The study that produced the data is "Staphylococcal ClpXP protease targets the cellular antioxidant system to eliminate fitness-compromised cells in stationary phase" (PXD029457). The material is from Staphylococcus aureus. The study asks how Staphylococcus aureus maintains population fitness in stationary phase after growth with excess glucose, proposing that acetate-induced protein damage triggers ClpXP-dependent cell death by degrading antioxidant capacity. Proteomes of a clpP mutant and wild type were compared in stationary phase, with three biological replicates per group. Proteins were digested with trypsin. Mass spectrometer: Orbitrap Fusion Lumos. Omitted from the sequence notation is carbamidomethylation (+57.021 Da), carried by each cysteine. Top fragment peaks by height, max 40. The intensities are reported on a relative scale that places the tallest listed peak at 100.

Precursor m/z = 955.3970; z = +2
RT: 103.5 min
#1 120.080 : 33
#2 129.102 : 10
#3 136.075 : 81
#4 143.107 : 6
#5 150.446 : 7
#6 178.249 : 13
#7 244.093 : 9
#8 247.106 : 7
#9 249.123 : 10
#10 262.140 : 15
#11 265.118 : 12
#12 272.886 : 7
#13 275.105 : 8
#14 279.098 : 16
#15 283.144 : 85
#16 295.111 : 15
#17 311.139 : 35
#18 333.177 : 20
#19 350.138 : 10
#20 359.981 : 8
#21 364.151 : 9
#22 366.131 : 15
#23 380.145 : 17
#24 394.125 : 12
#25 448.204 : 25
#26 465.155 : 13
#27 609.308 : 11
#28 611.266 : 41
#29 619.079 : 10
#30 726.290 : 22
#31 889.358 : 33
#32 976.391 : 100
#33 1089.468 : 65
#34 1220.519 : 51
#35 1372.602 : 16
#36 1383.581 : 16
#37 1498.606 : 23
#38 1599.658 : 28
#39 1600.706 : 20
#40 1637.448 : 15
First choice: YFTDYMLSYDYDADK
Conf.: very high, 99%
Runners-up: nothing close
Modified residues: none | Monoisotopic mass: 1908.7764 Da | Error: +1.6 ppm | Matched intensity: 83% | Bond coverage: 12 of 14 | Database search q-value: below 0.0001 | Organism: Staphylococcus aureus | Neutral mass: 1908.779 Da | Order taken from the database: Y1-F2, D14-K15
Peak labels: 262.140 (y2), 333.177 (y3), 448.204 (y4), 611.266 (y5), 726.290 (y6), 889.358 (y7), 976.391 (y8), 1089.468 (y9), 1220.519 (y10), 1383.581 (y11), 1498.606 (y12), 1599.658 (y13), 311.139 (b2), 129.102 (y1-H2O), 283.144 (a2), 249.123 (int(FT)), 279.098 (int(DY)), 295.111 (int(YM)), 350.138 (int(YDA)), 364.151 (int(FTD)), 366.131 (int(SYD)), 380.145 (int(TDY)), 394.125 (int(DYD)), 120.080 (immonium F), 136.075 (immonium Y)